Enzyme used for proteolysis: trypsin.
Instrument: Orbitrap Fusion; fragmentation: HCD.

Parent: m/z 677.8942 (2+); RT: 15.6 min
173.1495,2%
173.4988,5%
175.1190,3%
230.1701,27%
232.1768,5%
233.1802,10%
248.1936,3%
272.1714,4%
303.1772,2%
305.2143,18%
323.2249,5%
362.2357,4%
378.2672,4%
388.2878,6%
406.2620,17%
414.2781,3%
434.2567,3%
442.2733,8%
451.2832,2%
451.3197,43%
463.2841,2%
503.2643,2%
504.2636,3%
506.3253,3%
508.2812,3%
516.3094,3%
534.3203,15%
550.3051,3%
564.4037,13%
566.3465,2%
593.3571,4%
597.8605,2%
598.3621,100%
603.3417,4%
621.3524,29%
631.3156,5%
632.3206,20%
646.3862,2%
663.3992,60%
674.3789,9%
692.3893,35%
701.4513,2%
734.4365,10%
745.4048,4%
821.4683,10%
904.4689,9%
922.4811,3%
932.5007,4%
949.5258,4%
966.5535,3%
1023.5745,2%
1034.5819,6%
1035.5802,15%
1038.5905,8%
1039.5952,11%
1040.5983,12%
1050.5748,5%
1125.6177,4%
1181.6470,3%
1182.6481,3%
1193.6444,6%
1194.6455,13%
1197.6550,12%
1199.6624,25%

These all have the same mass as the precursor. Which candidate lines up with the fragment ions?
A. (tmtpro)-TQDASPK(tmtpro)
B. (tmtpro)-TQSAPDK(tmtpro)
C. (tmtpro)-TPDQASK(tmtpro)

Choice B, (tmtpro)-TQSAPDK(tmtpro). Matched b and y ion counts: 6 for A, 11 for B and 4 for C.

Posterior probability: 99%
Assigned peaks: 451.32 is y1, 566.35 is y2, 663.40 is y3, 734.44 is y4, 821.47 is y5, 949.53 is y6, 406.26 is b1, 534.32 is b2, 621.35 is b3, 692.39 is b4, 904.47 is b6, 932.50 is y6-NH3, 516.31 is b2-H2O, 603.34 is b3-H2O, 674.38 is b4-H2O, 378.27 is a1, 506.33 is a2, 593.36 is a3, 305.21 is tag ion